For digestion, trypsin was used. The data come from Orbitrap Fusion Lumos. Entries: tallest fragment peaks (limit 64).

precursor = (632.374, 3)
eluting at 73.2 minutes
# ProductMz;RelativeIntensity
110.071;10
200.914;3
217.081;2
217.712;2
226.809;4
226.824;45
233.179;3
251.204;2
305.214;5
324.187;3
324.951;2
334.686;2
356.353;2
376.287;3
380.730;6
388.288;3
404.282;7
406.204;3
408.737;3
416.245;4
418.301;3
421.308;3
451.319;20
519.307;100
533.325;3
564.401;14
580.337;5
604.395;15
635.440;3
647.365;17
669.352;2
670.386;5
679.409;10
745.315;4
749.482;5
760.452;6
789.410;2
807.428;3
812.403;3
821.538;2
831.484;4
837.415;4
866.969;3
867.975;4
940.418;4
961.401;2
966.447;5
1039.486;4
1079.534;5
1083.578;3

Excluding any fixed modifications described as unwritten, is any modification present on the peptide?
Yes (a TMTpro tag on the N-terminus, deamidation on N2 and a TMTpro tag on K12).

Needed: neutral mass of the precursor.
1894.100 Da = 3 × (m/z − 1.00728).

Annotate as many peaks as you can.
451.319 y1 +K[+304.2071]; 564.401 y2 +L; 635.440 y3 +A; 749.482 y4 +N; 404.282 b1 +[+304.2071]-V; 519.307 b2 +N[+0.9840]; 647.365 b3 +Q; 760.452 b4 +L; 831.484 b5 +A; 376.287 a1; 217.081 SE internal; 305.214 whole tag

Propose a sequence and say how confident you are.
1. [+304.2071]-VN[+0.9840]QLASEVNALK[+304.2071] [0.98]

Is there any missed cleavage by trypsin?
None.

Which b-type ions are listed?
b1, b2, b3, b4 and b5.

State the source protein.
Flagellar motor switch protein FliG C-terminal domain-containing protein (B9G79_14110, A0A1Z3NB04), residues 199 to 210.